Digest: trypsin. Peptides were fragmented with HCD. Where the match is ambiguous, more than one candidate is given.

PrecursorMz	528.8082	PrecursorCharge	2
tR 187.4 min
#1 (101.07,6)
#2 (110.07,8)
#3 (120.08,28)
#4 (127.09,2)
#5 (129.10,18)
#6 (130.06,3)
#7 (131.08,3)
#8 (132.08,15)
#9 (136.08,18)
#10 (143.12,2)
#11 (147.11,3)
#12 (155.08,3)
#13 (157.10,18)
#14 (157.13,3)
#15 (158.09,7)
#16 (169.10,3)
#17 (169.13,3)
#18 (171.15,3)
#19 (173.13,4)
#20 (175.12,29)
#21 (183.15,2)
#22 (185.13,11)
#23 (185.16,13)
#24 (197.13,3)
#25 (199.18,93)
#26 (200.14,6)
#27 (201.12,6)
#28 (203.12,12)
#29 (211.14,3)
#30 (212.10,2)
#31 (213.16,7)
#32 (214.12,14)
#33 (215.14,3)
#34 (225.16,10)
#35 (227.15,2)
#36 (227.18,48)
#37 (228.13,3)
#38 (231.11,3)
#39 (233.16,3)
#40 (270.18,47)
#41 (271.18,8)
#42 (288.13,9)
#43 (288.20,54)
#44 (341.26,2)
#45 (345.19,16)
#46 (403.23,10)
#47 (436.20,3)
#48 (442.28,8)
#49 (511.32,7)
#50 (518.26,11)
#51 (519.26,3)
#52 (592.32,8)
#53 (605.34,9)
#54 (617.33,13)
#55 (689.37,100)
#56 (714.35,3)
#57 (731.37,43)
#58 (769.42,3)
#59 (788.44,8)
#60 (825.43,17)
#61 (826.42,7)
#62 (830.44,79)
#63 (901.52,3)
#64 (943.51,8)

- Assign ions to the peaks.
  175.12: y1 +R; 288.20: y2 +L; 403.23: y3 +D; 518.26: y4 +N[+0.9840]; 617.33: y5 +V; 731.37: y6 +N; 830.44: y7 +V; 227.18: b2 +LI; 158.09: y1-NH3; 714.35: y6-NH3; 199.18: a2; 185.16: int IV-CO; 213.16: int IV; 214.12: int VN

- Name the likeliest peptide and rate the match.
  LIVNVN[+0.9840]DLR
Confidence: 0.99

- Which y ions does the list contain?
  y1, y2, y3, y4, y5, y6 and y7.

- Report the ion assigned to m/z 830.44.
  The peak at m/z 830.44 comes from y7, that is, the last 7 residues (VNVNDLR), charge 1+.

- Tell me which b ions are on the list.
  b2.

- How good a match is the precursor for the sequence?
  Calculated m/z: 528.8060; error: +4.1 ppm.